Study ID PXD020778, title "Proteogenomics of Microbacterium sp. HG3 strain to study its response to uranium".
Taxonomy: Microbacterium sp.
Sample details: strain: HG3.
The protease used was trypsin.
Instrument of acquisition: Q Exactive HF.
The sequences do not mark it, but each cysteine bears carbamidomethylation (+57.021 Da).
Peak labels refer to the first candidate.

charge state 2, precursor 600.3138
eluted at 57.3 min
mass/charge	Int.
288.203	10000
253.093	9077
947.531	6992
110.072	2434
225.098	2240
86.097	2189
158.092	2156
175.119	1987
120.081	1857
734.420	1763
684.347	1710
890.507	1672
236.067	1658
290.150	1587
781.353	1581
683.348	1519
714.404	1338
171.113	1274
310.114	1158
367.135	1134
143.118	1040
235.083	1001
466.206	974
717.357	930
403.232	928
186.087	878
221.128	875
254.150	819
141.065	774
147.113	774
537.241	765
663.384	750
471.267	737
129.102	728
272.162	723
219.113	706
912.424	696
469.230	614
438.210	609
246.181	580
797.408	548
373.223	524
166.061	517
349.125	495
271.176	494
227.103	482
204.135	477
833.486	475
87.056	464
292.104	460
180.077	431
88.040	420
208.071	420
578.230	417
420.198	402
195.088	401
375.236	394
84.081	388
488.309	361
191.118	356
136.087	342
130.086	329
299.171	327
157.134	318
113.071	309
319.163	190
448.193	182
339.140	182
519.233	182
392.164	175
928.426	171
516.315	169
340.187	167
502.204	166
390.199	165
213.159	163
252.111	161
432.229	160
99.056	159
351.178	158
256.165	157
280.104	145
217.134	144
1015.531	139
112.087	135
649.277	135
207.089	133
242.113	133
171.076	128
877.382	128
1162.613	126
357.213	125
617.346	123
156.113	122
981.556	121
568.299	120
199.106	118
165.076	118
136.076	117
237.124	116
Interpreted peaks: 175.119 y1 +R, 288.203 y2 +L, 403.232 y3 +D, 516.315 y4 +I, 663.384 y5 +F, 734.420 y6 +A, 833.486 y7 +V, 890.507 y8 +G, 947.531 y9 +G, 253.093 b2 +DH, 310.114 b3 +G, 367.135 b4 +G, 466.206 b5 +V, 537.241 b6 +A, 912.424 b9 +FID, 158.092 y1-NH3, 271.176 y2-NH3, 235.083 b2-H2O, 292.104 b3-H2O, 349.125 b4-H2O, 448.193 b5-H2O, 519.233 b6-H2O, 390.199 b8-H2O++, 88.040 a1, 225.098 a2, 339.140 a4, 438.210 a5, 143.118 int(VA-CO), 171.113 int(VA), 191.118 int(AF-CO), 195.088 int(HG), 219.113 int(AF), 252.111 int(HGG), 351.178 int(HGGV), 86.097 L/I immonium, 110.072 H immonium, 112.087 R-NH3 immonium, 120.081 F immonium
Top hit: DHGGVAFIDLR (99%)
Modified residues: none; Monoisotopic mass: 1198.6095 Da; Precursor error: +3.0 ppm; Explained intensity: 67%; Source protein: Aspartate--tRNA ligase (aspS, A0ACD4B8C9); Position in protein: 30-40; Observed mass: 1198.613 Da
Probable second peptide in the scan: NAISNHFDSVPELEVK, charge 3, m/z 600.30; its peaks: 147.113 y1, 186.087 b2, 246.181 y2, 299.171 b3, 488.309 y4, 714.404 y6, 1015.531 y9